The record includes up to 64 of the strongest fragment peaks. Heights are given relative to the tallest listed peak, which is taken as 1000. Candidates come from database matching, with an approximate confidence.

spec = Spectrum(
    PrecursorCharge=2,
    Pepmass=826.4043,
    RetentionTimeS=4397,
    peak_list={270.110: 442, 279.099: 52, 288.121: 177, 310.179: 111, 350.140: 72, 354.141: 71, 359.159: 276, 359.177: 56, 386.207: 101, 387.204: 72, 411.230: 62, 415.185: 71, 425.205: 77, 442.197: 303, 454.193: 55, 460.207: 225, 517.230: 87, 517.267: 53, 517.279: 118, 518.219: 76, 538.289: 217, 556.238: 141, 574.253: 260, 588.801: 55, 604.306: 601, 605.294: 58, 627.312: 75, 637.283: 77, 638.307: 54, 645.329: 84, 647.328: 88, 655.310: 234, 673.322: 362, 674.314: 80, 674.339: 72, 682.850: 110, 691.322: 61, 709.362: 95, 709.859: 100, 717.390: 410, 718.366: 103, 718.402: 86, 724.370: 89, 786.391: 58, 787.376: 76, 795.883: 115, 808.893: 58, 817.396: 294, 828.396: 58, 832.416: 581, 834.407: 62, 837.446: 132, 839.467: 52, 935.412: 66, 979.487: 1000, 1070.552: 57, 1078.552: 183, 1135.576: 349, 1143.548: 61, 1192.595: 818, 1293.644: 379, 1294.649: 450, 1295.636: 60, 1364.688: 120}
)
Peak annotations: 270.110 is b(3)-H2O; 288.121 is b(3); 359.159 is b(4); 386.207 is y(3)-NH3; 442.197 is b(5)-H2O; 460.207 is b(5); 517.230 is b(6); 517.267 is y(4); 556.238 is b(7)-H2O; 574.253 is b(7); 604.306 is y(5); 647.328 is y(12)²⁺; 655.310 is b(8)-H2O; 673.322 is b(8); 674.339 is y(13)-NH3²⁺; 682.850 is y(13)²⁺; 709.362 is y(14)-H2O²⁺; 709.859 is y(14)-NH3²⁺; 717.390 is y(6); 718.366 is y(14)²⁺; 817.396 is p-H2O²⁺; 832.416 is y(7); 935.412 is b(10); 979.487 is y(8); 1078.552 is y(9); 1135.576 is y(10); 1192.595 is y(11); 1293.644 is y(12); 1294.649 is y(12) 13C; 1364.688 is y(13)
Peptide call: DTAATGGVFDISNLDR (prob. 99%)
Calculated monoisotopic mass: 1650.7849 Da | Explained intensity: 76% | Cleavages seen: 11 of 15 | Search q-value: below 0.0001 | Source protein: Creatine kinase U-type, mitochondrial (CKMT1A, P12532) | Observed mass: 1650.794 Da | Specificity: one end was not made by the enzyme | Order not fixed by the main ion series: D1-T2, N13-R16

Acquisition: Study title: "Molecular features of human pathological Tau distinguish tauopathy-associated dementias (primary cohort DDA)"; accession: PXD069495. Species: Homo sapiens. Sample conditions: material: cerebral cortex; clinical group: Alzheimer disease; extract: sarkosyl-insoluble fraction. The proteins were cleaved with trypsin. Measurements were performed with timsTOF Pro as the instrument.